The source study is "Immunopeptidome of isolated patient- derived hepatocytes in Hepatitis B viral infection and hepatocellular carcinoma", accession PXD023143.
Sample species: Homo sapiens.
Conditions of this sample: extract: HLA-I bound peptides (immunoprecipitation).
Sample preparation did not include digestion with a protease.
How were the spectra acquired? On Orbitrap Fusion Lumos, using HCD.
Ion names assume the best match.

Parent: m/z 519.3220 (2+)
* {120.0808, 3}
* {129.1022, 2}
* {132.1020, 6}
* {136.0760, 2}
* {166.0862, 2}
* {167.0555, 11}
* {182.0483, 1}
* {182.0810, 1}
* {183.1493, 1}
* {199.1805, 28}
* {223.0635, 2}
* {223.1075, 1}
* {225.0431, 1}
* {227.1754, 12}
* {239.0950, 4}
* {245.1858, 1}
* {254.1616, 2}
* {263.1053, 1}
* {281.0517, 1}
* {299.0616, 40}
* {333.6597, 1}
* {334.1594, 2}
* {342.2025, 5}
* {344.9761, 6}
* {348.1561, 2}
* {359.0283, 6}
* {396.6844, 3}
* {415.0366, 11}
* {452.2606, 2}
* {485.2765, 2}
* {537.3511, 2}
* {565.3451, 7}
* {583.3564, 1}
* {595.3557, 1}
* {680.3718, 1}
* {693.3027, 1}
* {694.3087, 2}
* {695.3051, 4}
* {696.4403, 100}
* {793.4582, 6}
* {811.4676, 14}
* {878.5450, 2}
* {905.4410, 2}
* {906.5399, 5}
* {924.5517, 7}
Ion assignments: 132.1020 -> y1 +I | 245.1858 -> y2 +I | 696.4403 -> y6 | 811.4676 -> y7 +D | 924.5517 -> y8 +L | 227.1754 -> b2 +IL | 342.2025 -> b3 +D | 595.3557 -> b5 +PR | 793.4582 -> b7 +PT | 906.5399 -> b8 +I | 199.1805 -> a2 | 878.5450 -> a8 | 254.1616 -> int PR | 452.2606 -> int PRPT | 565.3451 -> int PRPTI
Interpretation: ILDPRPTII
Confidence: almost certain
Molecular formula: C48H84N12O13
Calculated monoisotopic mass: 1036.6281 Da
Precursor mass error: +1.3 ppm
Share of listed intensity explained: 62%
Bonds covered: 6 of 8
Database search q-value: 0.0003
Taxon: Homo sapiens
Neutral mass: 1036.629 Da
Residues the ladder does not order: P4-R5, P6-T7